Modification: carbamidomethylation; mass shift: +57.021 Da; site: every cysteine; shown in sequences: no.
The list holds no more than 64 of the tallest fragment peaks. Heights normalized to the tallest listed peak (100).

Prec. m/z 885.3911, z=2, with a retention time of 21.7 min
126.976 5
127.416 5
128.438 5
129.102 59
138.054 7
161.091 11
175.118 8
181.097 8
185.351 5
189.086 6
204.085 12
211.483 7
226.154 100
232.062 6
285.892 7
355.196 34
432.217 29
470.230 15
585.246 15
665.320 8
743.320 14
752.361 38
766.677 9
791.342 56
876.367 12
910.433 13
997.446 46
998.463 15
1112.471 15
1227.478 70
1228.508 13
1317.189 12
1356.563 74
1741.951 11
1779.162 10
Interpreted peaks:
a2	161.091
y1	175.118
b2	189.086
PKE internal	355.196
PKEDD internal	585.246
y6	665.320
y7	752.361
y15++	791.342
y9	910.433
y10	997.446
y11	1112.471
y13	1356.563
Leading candidate: STPKEDDSSASTSQSSR (prob. 99%)
Formula: C67H112N22O34
Calculated monoisotopic mass: 1768.7711 Da
Error: -2.0 ppm
Cleavages seen: 8 of 16
Protein match: Eukaryotic translation initiation factor 4B (Eif4b, Q5RKG9)
Position in protein: 340-356
Taxon: Rattus norvegicus
Observed mass: 1768.768 Da
Residues whose order the peaks leave open: S1-T2, P3-K4, E5-D6, S9-A10, T12-S16

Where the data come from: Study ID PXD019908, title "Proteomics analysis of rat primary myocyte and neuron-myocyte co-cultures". The sample was obtained from Rattus norvegicus. The peptides come from proteins digested with trypsin. Measurements were performed with Q Exactive as the instrument.